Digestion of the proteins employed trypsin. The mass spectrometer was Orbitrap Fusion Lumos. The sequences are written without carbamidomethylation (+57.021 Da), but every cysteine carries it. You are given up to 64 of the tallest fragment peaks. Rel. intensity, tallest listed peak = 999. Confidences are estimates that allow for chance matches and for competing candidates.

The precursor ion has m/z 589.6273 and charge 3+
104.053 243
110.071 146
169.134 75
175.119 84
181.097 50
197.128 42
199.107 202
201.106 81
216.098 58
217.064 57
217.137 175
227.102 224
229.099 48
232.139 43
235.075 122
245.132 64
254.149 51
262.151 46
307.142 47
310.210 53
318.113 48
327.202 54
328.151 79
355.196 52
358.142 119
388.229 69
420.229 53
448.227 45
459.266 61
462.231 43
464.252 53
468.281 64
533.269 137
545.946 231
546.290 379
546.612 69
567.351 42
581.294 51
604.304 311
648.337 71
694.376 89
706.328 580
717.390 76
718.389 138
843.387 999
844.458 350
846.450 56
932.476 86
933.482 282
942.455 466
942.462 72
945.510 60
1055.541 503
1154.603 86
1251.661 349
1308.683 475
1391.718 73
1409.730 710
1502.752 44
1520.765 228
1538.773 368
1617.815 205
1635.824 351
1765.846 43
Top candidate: TPEMGPVLVHCSAGVGR
How sure: leaning, 75%
Other contenders: MPETGPVLVHCSAGVGR, doubtful, 15%
More than one sequence is compatible with the scan.
Ions assigned, assuming the first:
104.053 → imm. M
110.071 → imm. H
169.134 → int PV-CO
175.119 → y1
181.097 → b2-H2O
197.128 → int PV
199.107 → b2
216.098 → int SAG
227.102 → int PE
232.139 → y2
254.149 → int GPV
310.210 → int PVL
318.113 → int EMG
328.151 → b3
358.142 → int PEM
388.229 → y4
459.266 → y5
706.328 → y7
843.387 → y8
942.455 → y9
1055.541 → y10
1154.603 → y11
1251.661 → y12
1308.683 → y13
Likely interfering peptide: MLSQLAAAESR/2 at m/z 588.81, with b2 245.132, y2 262.151, y4 462.231, y5 533.269, y6 604.304, y7 717.390, y9 932.476